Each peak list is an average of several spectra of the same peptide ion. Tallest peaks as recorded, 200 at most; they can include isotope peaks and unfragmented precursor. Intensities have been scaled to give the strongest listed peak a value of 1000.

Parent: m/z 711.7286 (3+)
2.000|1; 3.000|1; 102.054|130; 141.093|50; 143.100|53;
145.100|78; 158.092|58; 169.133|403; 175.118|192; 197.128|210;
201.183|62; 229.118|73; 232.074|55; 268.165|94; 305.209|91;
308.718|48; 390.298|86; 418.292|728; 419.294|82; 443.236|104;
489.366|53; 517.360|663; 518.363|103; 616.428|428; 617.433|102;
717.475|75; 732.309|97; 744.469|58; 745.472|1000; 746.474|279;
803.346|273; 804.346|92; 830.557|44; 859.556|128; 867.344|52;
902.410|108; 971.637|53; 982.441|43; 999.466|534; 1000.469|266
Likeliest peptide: (itraq8)-IVVELIVPVAC(cam)EQGM(ox)R (90%)
PTMs: an iTRAQ 8-plex tag on the N-terminus, carbamidomethylation on C11 and oxidation on M15
Cleavages seen: 7 of 15
Source protein: Elongation factor Tu, chloroplastic (TUFA, P17745)
Location: 441-456
Peak identities: immonium E at 102.054 | y(1)-17 at 158.092 | int VP-28 at 169.133 | y(1) at 175.118 | int VP at 197.128 | int VE at 229.118 | int AC(cam) at 232.074 | int PVA at 268.165 | cleaved tag at 305.209 | a(1) at 390.298 | b(1) at 418.292 | b(1) 13C at 419.294 | y(4)-64 at 443.236 | a(2) at 489.366 | b(2) at 517.360 | b(2) 13C at 518.363 | b(3) at 616.428 | b(3) 13C at 617.433 | a(4) at 717.475 | y(6)-64 at 732.309 | b(4) at 745.472 | b(4) 13C at 746.474 | y(7)-64 at 803.346 | y(7)-64 13C at 804.346 | y(7) at 867.344 | y(8)-64 at 902.410 | b(6) at 971.637 | y(9)-64 at 999.466 | y(9)-64 13C at 1000.469

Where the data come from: Organism(s): Arabidopsis thaliana. Ion dissociation was performed by HCD.